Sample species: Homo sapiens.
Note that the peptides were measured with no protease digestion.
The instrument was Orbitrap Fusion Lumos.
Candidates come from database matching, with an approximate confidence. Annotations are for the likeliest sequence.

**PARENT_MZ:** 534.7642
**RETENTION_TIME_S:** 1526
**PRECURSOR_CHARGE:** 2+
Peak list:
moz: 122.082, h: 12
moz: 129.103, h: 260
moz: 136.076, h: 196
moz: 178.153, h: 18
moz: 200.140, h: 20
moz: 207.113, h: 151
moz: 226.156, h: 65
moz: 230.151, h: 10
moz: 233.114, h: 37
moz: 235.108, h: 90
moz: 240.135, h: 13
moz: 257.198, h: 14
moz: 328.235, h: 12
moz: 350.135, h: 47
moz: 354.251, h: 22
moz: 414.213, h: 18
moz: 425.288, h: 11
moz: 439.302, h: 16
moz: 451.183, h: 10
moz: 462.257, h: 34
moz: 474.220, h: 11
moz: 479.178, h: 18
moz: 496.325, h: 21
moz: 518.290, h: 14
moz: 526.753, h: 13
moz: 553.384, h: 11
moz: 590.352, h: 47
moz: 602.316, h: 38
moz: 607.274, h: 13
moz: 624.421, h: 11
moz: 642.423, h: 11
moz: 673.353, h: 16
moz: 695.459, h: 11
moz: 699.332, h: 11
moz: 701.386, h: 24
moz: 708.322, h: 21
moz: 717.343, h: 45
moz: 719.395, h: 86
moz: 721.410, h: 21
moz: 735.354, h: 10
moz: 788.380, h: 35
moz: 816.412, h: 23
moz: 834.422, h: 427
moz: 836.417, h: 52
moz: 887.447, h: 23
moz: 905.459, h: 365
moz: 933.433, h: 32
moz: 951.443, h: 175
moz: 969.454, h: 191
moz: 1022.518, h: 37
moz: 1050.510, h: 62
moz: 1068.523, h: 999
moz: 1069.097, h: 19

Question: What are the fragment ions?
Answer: 233.114 [y2 +DV], 462.257 [y4 +TK], 590.352 [y5 +K], 719.395 [y6 +E], 834.422 [y7 +D], 905.459 [y8 +A], 235.108 [b2 +YA], 350.135 [b3 +D], 479.178 [b4 +E], 607.274 [b5 +K], 708.322 [b6 +T], 836.417 [b7 +K], 951.443 [b8 +D], 701.386 [y6-H2O], 816.412 [y7-H2O], 887.447 [y8-H2O], 933.433 [b8-H2O], 207.113 [a2], 451.183 [a4], 1068.523 [parent], 230.151 [internal KT], 474.220 [internal DEKT], 136.076 [Imm-Y]

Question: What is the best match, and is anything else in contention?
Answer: YADEKTKDV
Est. probability: 99%

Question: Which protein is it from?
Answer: A-kinase anchor protein 12 (AKAP12, Q02952), residues 1270 to 1278.